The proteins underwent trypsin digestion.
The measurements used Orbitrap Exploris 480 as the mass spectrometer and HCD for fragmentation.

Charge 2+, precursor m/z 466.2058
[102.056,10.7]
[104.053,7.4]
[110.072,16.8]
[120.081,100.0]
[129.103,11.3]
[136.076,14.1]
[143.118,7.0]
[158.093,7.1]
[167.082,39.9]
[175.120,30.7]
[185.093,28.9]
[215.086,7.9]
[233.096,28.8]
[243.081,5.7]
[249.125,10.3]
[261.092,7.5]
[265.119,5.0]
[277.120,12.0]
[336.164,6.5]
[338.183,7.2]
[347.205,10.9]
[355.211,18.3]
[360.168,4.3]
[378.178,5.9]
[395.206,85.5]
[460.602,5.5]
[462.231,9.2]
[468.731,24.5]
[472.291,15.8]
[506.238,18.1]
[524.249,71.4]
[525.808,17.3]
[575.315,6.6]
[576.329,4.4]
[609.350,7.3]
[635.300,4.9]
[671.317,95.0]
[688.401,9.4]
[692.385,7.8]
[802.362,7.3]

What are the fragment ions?
y1 +R 175.120, y2 +Y 338.183, y3 +G 395.206, y4 +E 524.249, y5 +F 671.317, y5^2 336.164, y6 +M 802.362, b2 +EM 261.092, y1-17 158.093, y3-17 378.178, y4-18 506.238, b2-18 243.081, a1 102.056, a2 233.096, FE-28 internal 249.125, FE internal 277.120, M immonium 104.053, F immonium 120.081, Y immonium 136.076

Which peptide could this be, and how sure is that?
EMFEGYR - near certain, 99%

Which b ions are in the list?
b2.

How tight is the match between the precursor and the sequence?
theoretical_mz=466.2026; error=+7.0 ppm.